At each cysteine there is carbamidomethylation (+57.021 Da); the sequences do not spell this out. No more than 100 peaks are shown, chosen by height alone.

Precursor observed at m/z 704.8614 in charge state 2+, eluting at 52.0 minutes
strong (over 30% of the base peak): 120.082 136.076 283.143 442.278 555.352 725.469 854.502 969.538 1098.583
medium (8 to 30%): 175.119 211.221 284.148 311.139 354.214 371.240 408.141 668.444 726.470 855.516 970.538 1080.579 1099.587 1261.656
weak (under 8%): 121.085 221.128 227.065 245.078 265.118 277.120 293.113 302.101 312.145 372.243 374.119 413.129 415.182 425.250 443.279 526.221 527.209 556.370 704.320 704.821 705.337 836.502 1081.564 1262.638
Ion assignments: 120.082 (Imm-F), 121.085 (Imm-F M+1), 136.076 (Imm-Y), 175.119 (y1), 227.065 (internal ED-H2O), 245.078 (internal ED), 265.118 (internal YE-CO), 283.143 (a2), 284.148 (a2 M+1), 293.113 (internal YE), 302.101 (internal DEG), 311.139 (b2), 312.145 (b2 M+1), 354.214 (y3-NH3), 371.240 (y3), 372.243 (y3 M+1), 374.119 (internal EDE), 408.141 (internal YED), 415.182 (internal DEGL), 425.250 (y4-NH3), 442.278 (y4), 443.279 (y4 M+1), 668.444 (y6), 725.469 (y7), 726.470 (y7 M+1), 836.502 (y8-H2O), 854.502 (y8), 969.538 (y9), 970.538 (y9 M+1), 1080.579 (y10-H2O), 1081.564 (y10-NH3), 1098.583 (y10), 1099.587 (y10 M+1), 1261.656 (y11)
Best hit: FYEDEGLIAPVR [99%]
Modified residues: none
Elemental formula: C65H97N15O20
Explained intensity: 88%
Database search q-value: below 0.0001
Protein: Transcriptional regulator, hypothetical (BruAb1_1185, Q57CW1)
Organism: Brucella abortus
Observed mass: 1407.708 Da

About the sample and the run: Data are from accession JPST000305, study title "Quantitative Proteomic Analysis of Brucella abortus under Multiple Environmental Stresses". The material is from Brucella abortus. Sample details: strain: 104-M; material: cells. Proteins were proteolysed with trypsin. Spectra from Q Exactive.